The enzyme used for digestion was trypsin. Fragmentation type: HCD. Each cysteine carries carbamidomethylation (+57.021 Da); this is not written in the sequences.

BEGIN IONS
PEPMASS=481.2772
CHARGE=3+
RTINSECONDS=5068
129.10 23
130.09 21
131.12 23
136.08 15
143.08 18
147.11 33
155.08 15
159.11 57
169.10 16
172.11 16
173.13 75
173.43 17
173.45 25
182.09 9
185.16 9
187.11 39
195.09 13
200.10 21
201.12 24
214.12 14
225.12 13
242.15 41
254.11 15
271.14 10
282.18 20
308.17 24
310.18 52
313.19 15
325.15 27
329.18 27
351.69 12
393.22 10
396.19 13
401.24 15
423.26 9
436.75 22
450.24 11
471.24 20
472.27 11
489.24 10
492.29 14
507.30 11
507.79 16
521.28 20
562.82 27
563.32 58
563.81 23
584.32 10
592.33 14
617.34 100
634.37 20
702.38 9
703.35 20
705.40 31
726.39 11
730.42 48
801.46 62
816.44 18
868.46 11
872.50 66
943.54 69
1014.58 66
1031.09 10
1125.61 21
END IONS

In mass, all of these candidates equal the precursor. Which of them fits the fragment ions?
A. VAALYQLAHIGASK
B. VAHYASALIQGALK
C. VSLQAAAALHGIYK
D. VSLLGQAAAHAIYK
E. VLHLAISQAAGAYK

Answer: C
Ion types: b and y; matched: 2 for A, 3 for B, 14 for C, 4 for D and 2 for E.

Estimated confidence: 99%
Marked peaks: y(1) at 147.11, y(2) at 310.18, y(3) at 423.26, y(5) at 617.34, y(6) at 730.42, y(7) at 801.46, y(7)^2 at 401.24, y(8) at 872.50, y(8)^2 at 436.75, y(9) at 943.54, y(9)^2 at 472.27, y(10) at 1014.58, y(10)^2 at 507.79, b(2) at 187.11, y(1)-H2O at 129.10, y(1)-NH3 at 130.09, y(11)-NH3 at 1125.61, b(2)-H2O at 169.10, b(3)-H2O at 282.18, a(2) at 159.11, internal-AA at 143.08, internal-QA-CO at 172.11, internal-SL-CO at 173.13, internal-HG at 195.09, internal-QA at 200.10, internal-SL at 201.12, internal-AAA at 214.12, internal-LQ at 242.15, internal-QAA at 271.14, internal-LHG at 308.17, internal-LQA at 313.19, internal-SLQ at 329.18, internal-AALH at 393.22, internal-HGIY at 471.24, Imm-Y at 136.08